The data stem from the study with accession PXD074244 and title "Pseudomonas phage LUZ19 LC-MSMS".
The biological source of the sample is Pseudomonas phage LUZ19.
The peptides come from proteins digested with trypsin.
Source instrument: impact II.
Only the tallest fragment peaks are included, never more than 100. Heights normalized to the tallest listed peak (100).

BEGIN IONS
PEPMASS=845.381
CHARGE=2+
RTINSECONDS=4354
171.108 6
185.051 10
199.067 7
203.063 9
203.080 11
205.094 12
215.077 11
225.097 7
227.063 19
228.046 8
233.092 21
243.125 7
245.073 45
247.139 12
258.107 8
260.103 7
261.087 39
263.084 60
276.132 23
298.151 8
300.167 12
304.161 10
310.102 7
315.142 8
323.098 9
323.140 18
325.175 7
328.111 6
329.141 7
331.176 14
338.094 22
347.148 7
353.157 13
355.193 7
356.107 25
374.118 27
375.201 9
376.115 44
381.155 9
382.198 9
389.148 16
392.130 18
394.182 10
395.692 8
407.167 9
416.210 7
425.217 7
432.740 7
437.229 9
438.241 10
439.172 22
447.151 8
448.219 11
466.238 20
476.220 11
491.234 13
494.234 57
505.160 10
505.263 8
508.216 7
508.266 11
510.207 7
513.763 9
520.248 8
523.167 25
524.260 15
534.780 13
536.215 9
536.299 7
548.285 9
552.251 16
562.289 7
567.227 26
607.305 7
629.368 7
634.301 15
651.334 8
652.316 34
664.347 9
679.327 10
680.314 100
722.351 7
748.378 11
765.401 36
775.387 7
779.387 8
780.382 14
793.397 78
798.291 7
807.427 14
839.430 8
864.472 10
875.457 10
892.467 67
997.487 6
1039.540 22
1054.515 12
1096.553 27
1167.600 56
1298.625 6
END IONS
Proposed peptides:
- LGAN(deam)HWIVFGAMEDE	good
Share of listed intensity explained: 55% | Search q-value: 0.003 | Species: Pseudomonas phage | Precursor neutral mass: 1688.747 Da
Peak assignments: y2 = 263.08, y3 = 392.13, y4 = 523.17, y7 = 798.29, b5 = 494.23, b6 = 680.31, b7 = 793.40, b8 = 892.47, b9 = 1039.54, b10 = 1096.55, b11 = 1167.60, b12 = 1298.63, y2-H2O = 245.07, y3-H2O = 374.12, y4-H2O = 505.16, b5-H2O = 476.22, b7-H2O = 775.39, b8-NH3 = 875.46, a5 = 466.24, a6 = 652.32, a7 = 765.40, a8 = 864.47, int. GAM = 260.10, int. FGA = 276.13, int. VFGA = 375.20, int. MED = 376.12, int. GAME = 389.15, int. HWI = 437.23, int. N(deam)HW = 439.17, int. AMED = 447.15, int. AN(deam)HW = 510.21, int. HWIV = 536.30, int. N(deam)HWI = 552.25